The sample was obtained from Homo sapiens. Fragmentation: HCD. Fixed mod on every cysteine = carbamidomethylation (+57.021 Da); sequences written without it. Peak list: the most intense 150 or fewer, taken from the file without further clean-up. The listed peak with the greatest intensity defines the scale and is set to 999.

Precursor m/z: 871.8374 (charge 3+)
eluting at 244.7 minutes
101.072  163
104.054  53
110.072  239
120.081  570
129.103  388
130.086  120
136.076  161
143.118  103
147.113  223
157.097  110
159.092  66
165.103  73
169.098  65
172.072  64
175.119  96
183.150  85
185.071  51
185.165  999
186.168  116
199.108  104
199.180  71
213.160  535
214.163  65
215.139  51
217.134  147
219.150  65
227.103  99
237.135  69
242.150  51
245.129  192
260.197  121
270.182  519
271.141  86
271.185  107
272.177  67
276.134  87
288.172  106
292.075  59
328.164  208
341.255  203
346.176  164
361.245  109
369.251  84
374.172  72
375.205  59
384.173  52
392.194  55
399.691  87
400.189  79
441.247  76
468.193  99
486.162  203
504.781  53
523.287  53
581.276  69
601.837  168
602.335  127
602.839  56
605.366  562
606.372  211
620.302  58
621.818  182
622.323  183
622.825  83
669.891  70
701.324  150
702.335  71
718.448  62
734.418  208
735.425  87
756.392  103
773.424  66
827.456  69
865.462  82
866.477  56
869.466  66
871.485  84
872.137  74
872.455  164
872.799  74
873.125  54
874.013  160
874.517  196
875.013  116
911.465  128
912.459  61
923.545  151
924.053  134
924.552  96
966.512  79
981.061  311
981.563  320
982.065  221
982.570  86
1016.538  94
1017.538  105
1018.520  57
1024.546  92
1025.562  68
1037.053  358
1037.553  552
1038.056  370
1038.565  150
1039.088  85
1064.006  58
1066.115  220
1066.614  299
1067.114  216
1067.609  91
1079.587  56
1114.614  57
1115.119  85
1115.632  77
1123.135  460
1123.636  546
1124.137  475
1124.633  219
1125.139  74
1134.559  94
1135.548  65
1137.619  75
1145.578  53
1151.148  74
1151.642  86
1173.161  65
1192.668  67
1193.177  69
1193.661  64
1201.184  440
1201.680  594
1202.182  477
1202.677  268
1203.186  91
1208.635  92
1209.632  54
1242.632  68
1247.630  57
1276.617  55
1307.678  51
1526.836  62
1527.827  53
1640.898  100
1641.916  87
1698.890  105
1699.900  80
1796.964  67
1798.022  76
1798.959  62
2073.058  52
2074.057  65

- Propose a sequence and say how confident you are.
  LVGVNGLDVTSLRPFDLVIPFTIK
Posterior probability: 99%
Alternative assignments: n/a

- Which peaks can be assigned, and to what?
  y(1) (147.113), y(2) (260.197), y(3) (361.245), y(5) (605.366), y(6) (718.448), y(15)^2 (874.013), y(16)^2 (923.545), y(17)^2 (981.061), y(19)^2 (1066.115), y(20)^2 (1123.135), y(22)^2 (1201.184), b(2) (213.160), b(3) (270.182), b(4) (369.251), y(1)-18 (129.103), y(1)-17 (130.086), y(20)-17^2 (1114.614), y(22)-17^2 (1192.668), b(6)-17 (523.287), a(2) (185.165), a(4) (341.255), internal VG (157.097), internal NG (172.072), internal TI (215.139), internal PF-28 (217.134), internal PF (245.129), internal GVN (271.141), internal GVNG (328.164), internal PFT (346.176), imm F (120.081), a(2) iso1 (186.168), b(2) iso1 (214.163), b(3) iso1 (271.185), y(5) iso1 (606.372), y(15)^2 iso1 (874.517), y(15)^2 iso2 (875.013), y(16)^2 iso1 (924.053), y(16)^2 iso2 (924.552), y(17)^2 iso1 (981.563), y(17)^2 iso2 (982.065), y(17)^2 iso3 (982.570), y(19)^2 iso1 (1066.614), y(19)^2 iso2 (1067.114), y(19)^2 iso3 (1067.609), y(20)-17^2 iso1 (1115.119), y(20)^2 iso1 (1123.636), y(20)^2 iso2 (1124.137), y(20)^2 iso3 (1124.633), y(22)-17^2 iso1 (1193.177), y(22)^2 iso1 (1201.680), y(22)^2 iso2 (1202.182), y(22)^2 iso3 (1202.677)

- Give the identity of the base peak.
  Peak at m/z 185.165, assigned a(2): the first 2 residues (LV), charge 1+, minus CO.